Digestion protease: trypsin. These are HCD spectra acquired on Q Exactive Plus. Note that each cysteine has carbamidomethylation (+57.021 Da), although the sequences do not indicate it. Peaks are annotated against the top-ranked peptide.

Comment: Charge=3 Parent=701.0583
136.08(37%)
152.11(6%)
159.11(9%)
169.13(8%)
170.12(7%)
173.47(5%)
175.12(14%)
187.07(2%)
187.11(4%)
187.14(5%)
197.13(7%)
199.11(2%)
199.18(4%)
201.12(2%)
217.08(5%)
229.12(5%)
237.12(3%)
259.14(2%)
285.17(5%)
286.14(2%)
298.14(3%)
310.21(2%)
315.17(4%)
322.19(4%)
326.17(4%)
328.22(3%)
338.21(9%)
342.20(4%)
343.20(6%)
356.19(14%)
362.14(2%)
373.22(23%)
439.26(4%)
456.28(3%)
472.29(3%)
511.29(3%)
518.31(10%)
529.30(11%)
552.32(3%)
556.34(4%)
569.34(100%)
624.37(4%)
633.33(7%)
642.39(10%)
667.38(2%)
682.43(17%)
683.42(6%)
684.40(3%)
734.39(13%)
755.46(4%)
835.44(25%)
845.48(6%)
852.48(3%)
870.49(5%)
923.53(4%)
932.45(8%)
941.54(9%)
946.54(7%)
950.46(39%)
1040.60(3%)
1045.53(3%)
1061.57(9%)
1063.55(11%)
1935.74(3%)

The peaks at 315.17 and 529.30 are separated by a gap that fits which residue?
Peak-to-peak difference 214.13; matches lysine (K) with hydroxyisobutyrylation, residue mass 214.13.

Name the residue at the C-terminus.
R (arginine).

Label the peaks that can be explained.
{"y5": 569.34, "Imm-Y": 136.08, "y3": 373.22, "y6": 682.43, "y1": 175.12, "y3-NH3": 356.19, "b4": 529.30, "b5": 642.39, "y9": 1061.57, "b8": 941.54, "a2": 159.11, "internal-PV-CO": 169.13, "internal-PV": 197.13, "y8": 946.54, "y7": 845.48, "internal-QK(hib)": 343.20, "internal-LD": 229.12, "y5^2": 285.17, "b7": 870.49, "internal-DT": 217.08, "b6": 755.46, "internal-LLD": 342.20, "b8-H2O": 923.53, "b3": 315.17, "b5-H2O": 624.37, "b2": 187.11, "b4-H2O": 511.29, "b7-H2O": 852.48, "b3-NH3": 298.14, "internal-QK(hib)L": 456.28, "y4": 472.29, "y5-NH3": 552.32, "internal-K(hib)L": 328.22, "b9": 1040.60, "internal-DAV": 286.14, "y2-NH3": 259.14, "internal-IPV": 310.21, "internal-LD-CO": 201.12, "internal-DA": 187.07, "internal-PT": 199.11}

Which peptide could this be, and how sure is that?
SVQK(hib)LLDAVDTYIPVPTR [90%]

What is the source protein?
Elongation factor Tu, mitochondrial (Tufm, Q8BFR5), residues 235 to 252.